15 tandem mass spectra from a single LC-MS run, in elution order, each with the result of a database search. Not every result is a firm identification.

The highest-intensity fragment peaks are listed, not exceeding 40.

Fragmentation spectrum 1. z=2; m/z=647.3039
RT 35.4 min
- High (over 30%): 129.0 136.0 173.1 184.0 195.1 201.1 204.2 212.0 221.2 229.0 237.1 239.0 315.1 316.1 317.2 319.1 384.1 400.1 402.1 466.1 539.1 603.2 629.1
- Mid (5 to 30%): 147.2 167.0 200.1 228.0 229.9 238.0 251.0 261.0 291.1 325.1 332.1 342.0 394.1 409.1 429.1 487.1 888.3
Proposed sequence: NNLSYVHM(ox)N(deam)GK
Reliability: 0.99
PTMs: oxidation on M8 and deamidation on N9
Precursor error: +8.7 ppm
Interpreted peaks:
129.0  y1-18
136.0  imm. Y
147.2  y1
201.1  a2
204.2  y2
212.0  b2-17
229.0  b2
319.1  y3
325.1  b3-17
342.0  b3
429.1  b4
466.1  y4
603.2  y5

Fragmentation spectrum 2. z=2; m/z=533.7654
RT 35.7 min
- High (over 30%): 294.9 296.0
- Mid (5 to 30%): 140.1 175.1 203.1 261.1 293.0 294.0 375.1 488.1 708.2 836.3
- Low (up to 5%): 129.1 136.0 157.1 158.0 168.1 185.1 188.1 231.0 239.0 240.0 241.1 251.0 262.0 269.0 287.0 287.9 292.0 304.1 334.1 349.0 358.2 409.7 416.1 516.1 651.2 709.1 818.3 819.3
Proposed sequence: no confident match

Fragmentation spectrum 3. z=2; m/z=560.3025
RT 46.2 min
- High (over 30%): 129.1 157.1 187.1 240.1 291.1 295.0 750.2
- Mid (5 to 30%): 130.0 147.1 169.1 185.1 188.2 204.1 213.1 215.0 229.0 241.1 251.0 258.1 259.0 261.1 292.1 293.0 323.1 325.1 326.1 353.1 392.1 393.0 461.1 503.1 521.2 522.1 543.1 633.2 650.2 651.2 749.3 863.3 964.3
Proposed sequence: none found

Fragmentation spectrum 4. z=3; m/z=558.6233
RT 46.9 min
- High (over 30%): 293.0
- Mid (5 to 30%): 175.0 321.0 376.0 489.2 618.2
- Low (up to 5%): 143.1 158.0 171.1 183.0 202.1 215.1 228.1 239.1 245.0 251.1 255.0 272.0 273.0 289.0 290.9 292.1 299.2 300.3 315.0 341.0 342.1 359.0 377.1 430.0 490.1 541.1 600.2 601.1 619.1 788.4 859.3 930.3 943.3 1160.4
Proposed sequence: INSAKDDAAGLQ(deam)ISNR
Reliability: 0.95
PTMs: deamidation on Q12
Precursor error: +6.0 ppm
Interpreted peaks:
175.0  y1
228.1  b2
245.0  y4^2
272.0  y2-17
289.0  y2
359.0  y3-17
376.0  y3
489.2  y4
490.1  y4 M+1
600.2  y5-18
618.2  y5
619.1  y5 M+1
788.4  y7
859.3  y8
930.3  y9
943.3  b10
1160.4  y11

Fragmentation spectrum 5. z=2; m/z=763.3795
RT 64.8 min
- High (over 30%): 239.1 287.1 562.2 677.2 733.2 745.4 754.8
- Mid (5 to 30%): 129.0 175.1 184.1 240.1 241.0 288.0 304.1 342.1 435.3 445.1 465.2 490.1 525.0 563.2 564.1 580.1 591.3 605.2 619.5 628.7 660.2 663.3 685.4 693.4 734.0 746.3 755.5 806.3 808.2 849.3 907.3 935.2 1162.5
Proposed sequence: FRE(me)DDEEFRLR
Reliability: 0.60
Not ruled out: FRED(me)DEEFRLR (prob. 0.25)
Interpreted peaks (best match):
175.1  y1
287.1  b2-17
304.1  b2
562.2  b4
563.2  b4 M+1
591.3  y4
660.2  b5-17
677.2  b5
754.8  prec-18^2
806.3  b6
849.3  y6
907.3  a7
935.2  b7

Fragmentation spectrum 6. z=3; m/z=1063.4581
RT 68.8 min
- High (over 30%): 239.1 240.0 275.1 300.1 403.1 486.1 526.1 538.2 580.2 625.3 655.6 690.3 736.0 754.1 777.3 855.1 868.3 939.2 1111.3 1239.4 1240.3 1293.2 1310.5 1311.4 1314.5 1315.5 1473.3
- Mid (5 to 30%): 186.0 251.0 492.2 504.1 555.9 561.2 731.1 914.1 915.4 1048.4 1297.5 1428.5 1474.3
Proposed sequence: DIGSESTEDQAMEDIKQMEAESISSSEEI
Reliability: 0.30
Interpreted peaks:
561.2  a6
690.3  b7
939.2  b17^2

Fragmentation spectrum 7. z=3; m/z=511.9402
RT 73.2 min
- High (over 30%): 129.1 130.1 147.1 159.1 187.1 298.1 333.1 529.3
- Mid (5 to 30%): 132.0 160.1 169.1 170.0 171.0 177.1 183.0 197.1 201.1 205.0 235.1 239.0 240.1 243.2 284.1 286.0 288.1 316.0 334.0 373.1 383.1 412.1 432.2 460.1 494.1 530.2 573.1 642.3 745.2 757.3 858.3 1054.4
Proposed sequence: FGEVSQ(deam)KDIPVWK
Reliability: 0.85
PTMs: deamidation on Q6
Precursor error: +7.3 ppm
Interpreted peaks:
129.1  y1-18
147.1  y1
159.1  imm. W
177.1  a2
187.1  b2-18
205.0  b2
333.1  y2
432.2  y3
494.1  b9-18^2
529.3  y4
530.2  y4 M+1
642.3  y5
757.3  y6

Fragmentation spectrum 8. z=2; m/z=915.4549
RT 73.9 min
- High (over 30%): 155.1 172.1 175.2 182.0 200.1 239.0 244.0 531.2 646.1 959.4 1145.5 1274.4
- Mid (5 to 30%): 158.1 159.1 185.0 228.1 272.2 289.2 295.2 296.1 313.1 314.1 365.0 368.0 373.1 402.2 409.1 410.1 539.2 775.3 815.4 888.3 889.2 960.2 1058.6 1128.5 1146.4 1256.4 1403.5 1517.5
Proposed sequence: QALNEESVALQ(deam)DELNR
Reliability: 0.99
PTMs: deamidation on Q11
Precursor error: +8.2 ppm
Interpreted peaks:
158.1  y1-17
172.1  a2
175.2  y1
182.0  b2-18
200.1  b2
272.2  y2-17
289.2  y2
295.2  b3-18
296.1  b3-17
313.1  b3
402.2  y3
409.1  b4-18
410.1  b4-17
531.2  y4
539.2  b5-17
646.1  y5
775.3  y6
888.3  y7
889.2  y7 M+1
959.4  y8
960.2  y8 M+1
1058.6  y9
1128.5  y10-17
1145.5  y10
1146.4  y10 M+1
1256.4  y11-18
1274.4  y11
1403.5  y12
1517.5  y13

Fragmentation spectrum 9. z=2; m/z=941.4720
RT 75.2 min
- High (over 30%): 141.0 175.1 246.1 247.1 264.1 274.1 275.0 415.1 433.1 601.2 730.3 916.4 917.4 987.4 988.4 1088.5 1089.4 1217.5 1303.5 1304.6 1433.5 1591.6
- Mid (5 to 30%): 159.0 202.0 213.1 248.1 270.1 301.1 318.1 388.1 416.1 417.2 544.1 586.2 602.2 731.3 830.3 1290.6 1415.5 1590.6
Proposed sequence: QYGTESQTASIEALVQ(deam)R
Reliability: 0.60
Interpreted peaks:
175.1  y1
264.1  a2
274.1  b2-18
275.0  b2-17
433.1  b4-17
916.4  y8
987.4  y9
1088.5  y10
1303.5  y12
1415.5  y13-17
1590.6  y15

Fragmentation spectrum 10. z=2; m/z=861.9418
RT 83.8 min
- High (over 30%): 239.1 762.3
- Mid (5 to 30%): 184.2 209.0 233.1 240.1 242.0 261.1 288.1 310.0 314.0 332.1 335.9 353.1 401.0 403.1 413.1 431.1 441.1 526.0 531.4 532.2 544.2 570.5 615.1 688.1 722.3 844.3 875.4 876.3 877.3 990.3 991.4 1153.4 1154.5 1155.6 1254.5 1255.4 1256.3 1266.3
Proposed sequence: IFAHTYDGLNSLCLR
Reliability: 0.99
PTMs: none
Precursor error: +7.6 ppm
Interpreted peaks:
233.1  a2
261.1  b2
288.1  y2
314.0  b3-18
332.1  b3
875.4  y8
876.3  y8 M+1
1153.4  y10
1254.5  y11

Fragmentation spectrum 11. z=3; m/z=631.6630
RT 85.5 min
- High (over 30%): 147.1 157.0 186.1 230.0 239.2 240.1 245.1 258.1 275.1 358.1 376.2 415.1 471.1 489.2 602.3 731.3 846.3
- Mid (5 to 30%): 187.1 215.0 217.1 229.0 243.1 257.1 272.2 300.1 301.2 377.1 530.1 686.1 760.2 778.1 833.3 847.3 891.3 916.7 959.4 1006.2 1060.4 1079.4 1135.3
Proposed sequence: GVDGGGKN(deam)FTLDELITQK
Reliability: 0.90
PTMs: deamidation on N8
Precursor error: +7.6 ppm
Interpreted peaks:
147.1  y1
157.0  b2
245.1  y4^2
257.1  y2-18
275.1  y2
358.1  y3-18 or a5
376.2  y3
377.1  y3 M+1
489.2  y4
602.3  y5
686.1  b8
731.3  y6
833.3  b9
846.3  y7
847.3  y7 M+1
959.4  y8
1060.4  y9

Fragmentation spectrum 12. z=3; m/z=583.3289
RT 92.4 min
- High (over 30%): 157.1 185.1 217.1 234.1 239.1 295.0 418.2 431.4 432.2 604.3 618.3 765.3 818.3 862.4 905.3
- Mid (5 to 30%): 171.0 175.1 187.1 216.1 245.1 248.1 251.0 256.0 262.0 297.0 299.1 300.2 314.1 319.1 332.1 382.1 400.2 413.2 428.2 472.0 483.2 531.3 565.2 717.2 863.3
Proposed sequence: AINTTTAVNPFSVLATK
Reliability: 0.99
PTMs: none
Precursor error: +7.6 ppm
Interpreted peaks:
157.1  a2
185.1  b2
248.1  y2
299.1  b3
319.1  y3
382.1  b4-18
400.2  b4
432.2  y4
483.2  b5-18 or b10-18^2
531.3  y5
618.3  y6
765.3  y7
862.4  y8
863.3  y8 M+1

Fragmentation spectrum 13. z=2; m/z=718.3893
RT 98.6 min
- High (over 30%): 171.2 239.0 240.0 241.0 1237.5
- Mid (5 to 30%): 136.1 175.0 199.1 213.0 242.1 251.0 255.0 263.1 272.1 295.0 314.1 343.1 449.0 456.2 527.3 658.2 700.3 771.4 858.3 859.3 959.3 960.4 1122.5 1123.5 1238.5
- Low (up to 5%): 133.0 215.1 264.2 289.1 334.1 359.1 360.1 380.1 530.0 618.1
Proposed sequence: VVDYTSLMALAPR
Reliability: 0.99
PTMs: none
Precursor error: +6.9 ppm
Interpreted peaks:
136.1  imm. Y
171.2  a2
175.0  y1
199.1  b2
255.0  y2-17
272.1  y2
314.1  b3
343.1  y3
456.2  y4
527.3  y5
658.2  y6
771.4  y7
858.3  y8
859.3  y8 M+1
959.3  y9
960.4  y9 M+1
1122.5  y10
1123.5  y10 M+1
1237.5  y11
1238.5  y11 M+1

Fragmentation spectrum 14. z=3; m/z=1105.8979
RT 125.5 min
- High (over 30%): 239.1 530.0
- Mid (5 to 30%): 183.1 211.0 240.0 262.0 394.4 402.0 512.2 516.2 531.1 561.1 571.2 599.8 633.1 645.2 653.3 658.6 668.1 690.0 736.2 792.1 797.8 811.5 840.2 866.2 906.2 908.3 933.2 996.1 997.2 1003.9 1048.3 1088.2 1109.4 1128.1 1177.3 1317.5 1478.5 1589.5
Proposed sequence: no peptide assigned

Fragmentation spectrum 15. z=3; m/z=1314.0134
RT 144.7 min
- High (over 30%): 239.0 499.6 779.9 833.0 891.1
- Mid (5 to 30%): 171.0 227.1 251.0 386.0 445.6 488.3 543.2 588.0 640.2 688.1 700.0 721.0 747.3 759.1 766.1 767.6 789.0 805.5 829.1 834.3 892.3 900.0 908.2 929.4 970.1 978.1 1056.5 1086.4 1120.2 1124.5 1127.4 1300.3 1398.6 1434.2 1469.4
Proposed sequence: VAIPYSGQIIFNDPLGSTGSFVALNASLQSGVGESWEK picked at isotope +1
Reliability: 0.55
Interpreted peaks:
171.0  b2
688.1  b7
891.1  y8
929.4  b9
978.1  y9
1127.4  y22^2

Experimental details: Organisms in this study: Vibrio cholerae O1 biovar El Tor str. N16961 and Vibrio phage ICP1_2006_E. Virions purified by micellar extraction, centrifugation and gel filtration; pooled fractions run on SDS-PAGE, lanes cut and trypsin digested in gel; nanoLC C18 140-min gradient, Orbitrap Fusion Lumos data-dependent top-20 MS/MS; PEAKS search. Conditions of this sample: strain: ICP1_2006_Dha_E deltaCRISPR deltacas2-3; material: purified ICP1 virions; genotype: PLE-negative host; treatment: infection with ICP1_2006_Dha_E deltaCRISPR deltacas2-3 at MOI 2.5. Cleavage enzyme: trypsin. Acquired on Orbitrap Fusion Lumos with HCD. Fragment m/z values are accurate only to about 0.5.